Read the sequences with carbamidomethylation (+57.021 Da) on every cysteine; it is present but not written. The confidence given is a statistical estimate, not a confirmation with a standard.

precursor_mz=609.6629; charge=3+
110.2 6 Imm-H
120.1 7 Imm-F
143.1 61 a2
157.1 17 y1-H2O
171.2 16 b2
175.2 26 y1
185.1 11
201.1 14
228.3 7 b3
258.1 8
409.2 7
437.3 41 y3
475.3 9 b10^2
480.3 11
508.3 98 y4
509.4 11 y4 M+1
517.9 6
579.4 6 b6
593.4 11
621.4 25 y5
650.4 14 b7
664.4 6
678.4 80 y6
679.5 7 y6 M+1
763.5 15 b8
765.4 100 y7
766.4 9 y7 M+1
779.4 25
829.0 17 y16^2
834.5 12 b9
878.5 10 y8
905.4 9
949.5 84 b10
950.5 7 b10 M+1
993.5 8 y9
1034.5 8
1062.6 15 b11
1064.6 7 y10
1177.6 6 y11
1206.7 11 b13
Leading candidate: GIGLTHALADISGLAFDR
Posterior probability: 99%
Modifications: none
Molecular formula: C81H131N23O25
Precursor neutral mass: 1825.967 Da
Order not fixed by the main ion series: G1-I2, L4-H6, F16-D17

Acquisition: Derived from Salmonella phage SPN3US. Sample details: material: cells; medium: M9CA medium with glucose. Proteins were proteolysed with trypsin. The instrument was Orbitrap Fusion Lumos. Fragment tolerance: 0.5 m/z.